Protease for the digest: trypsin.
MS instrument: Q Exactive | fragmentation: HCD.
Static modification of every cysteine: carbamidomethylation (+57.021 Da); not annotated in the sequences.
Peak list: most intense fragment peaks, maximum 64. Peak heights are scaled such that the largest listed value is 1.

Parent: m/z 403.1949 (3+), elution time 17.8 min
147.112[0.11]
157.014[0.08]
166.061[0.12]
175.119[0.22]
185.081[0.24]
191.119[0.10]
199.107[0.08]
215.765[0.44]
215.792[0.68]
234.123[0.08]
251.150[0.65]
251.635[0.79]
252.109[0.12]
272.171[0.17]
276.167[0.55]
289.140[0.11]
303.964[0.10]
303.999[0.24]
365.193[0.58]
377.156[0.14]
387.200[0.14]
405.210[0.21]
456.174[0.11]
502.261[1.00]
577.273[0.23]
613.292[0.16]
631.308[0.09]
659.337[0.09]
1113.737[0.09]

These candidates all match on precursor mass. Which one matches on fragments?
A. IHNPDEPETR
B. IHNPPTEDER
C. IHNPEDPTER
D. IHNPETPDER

Answer: A

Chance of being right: 0.99
Peaks accounted for: {"502.261": "y4", "251.635": "y4²⁺", "251.150": "b2", "365.193": "b3", "276.167": "y2", "577.273": "b5", "175.119": "y1", "405.210": "y3", "613.292": "y5-H2O", "387.200": "y3-H2O", "252.109": "int. HN", "456.174": "int. NPDE", "289.140": "b5²⁺", "631.308": "y5"}